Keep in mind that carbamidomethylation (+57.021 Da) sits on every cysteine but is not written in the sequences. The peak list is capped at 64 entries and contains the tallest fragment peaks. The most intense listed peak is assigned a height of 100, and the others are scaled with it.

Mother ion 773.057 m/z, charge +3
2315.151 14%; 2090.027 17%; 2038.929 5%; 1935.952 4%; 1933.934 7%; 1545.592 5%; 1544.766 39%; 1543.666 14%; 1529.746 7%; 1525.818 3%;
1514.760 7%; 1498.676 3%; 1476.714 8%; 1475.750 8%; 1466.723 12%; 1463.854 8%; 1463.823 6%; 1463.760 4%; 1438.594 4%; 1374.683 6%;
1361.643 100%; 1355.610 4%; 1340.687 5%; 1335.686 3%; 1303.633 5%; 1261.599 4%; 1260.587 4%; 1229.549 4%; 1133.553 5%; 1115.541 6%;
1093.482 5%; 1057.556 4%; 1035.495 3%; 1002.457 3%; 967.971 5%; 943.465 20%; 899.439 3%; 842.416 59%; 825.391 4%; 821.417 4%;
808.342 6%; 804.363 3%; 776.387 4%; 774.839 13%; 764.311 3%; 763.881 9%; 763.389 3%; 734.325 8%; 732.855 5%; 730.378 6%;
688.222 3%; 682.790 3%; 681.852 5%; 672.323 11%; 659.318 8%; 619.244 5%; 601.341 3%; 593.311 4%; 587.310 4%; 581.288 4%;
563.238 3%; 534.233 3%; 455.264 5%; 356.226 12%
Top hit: VQGVYEDQTIQITPGTSSHTR (strong, 90%)
PTMs: none | Calculated mass: 2316.1346 Da | Share of listed intensity explained: 24% | Cleavages seen: 6 of 20 | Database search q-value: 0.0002 | Measured neutral mass: 2316.149 Da | Residues whose order the peaks leave open: V1-Q2, G3-V4, Y5-E6, D7-I10, Q11-I12, P14-R21
Ions assigned:
y8: 842.42
y9 +T: 943.47
y15(2+): 821.42
y17 +YE: 1933.93
y19 +GV: 2090.03
b10: 1133.55
b13 +QIT: 1475.75
y8-NH3: 825.39
b9-H2O: 1002.46
b10-H2O: 1115.54

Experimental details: The digest was prepared with trypsin. The spectra were recorded on timsTOF Pro.